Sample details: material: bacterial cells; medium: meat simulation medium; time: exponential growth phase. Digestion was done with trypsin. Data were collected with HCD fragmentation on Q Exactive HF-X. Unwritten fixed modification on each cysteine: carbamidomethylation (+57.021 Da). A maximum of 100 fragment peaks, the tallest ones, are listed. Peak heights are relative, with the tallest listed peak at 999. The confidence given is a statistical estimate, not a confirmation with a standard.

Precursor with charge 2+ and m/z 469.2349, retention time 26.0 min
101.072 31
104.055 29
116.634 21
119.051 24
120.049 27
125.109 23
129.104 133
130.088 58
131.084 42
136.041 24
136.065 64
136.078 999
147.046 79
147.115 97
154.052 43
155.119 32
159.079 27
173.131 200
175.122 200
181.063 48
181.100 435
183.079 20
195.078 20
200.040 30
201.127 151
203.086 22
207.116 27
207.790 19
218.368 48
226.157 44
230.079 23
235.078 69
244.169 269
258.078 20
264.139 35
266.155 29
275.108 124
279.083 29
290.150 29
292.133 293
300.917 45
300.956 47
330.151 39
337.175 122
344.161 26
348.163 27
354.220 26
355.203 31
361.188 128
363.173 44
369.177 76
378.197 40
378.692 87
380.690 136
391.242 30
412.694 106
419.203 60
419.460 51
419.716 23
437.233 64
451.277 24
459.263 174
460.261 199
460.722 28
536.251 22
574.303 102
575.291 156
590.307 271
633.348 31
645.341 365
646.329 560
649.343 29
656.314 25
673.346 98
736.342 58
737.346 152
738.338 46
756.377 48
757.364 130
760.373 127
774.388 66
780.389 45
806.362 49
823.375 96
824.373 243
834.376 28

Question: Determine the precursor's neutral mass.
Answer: 936.455 Da. Working: subtract the proton mass 1.00728 from the m/z, then multiply by 2.

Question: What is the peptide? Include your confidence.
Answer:
1. LSM(+15.99)MSQPK | 0.99

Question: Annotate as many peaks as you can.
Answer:
* 101.072 = immonium Q
* 104.055 = immonium M
* 129.104 = y1-H2O
* 130.088 = y1-NH3
* 147.115 = y1
* 173.131 = a2
* 201.127 = b2
* 226.157 = y2-H2O
* 244.169 = y2
* 330.151 = b3-H2O
* 337.175 = y6-CH4SO^2+
* 348.163 = b3
* 354.220 = y3-H2O
* 355.203 = y3-NH3
* 369.177 = y6^2+
* 380.690 = y7-CH4SO^2+
* 412.694 = y7^2+
* 437.233 = precursor-CH4SO^2+
* 459.263 = y4
* 460.722 = precursor-NH3^2+
* 590.307 = y5
* 673.346 = y6-CH4SO
* 737.346 = y6
* 760.373 = y7-CH4SO
* 806.362 = y7-H2O
* 824.373 = y7
Likely also present: YQANVADR, charge 2, m/z 468.74; its peaks: y1 175.122, y2 290.150, b2 292.133, y3 361.188, b3 363.173, y4 460.261, y5 574.303, y6 645.341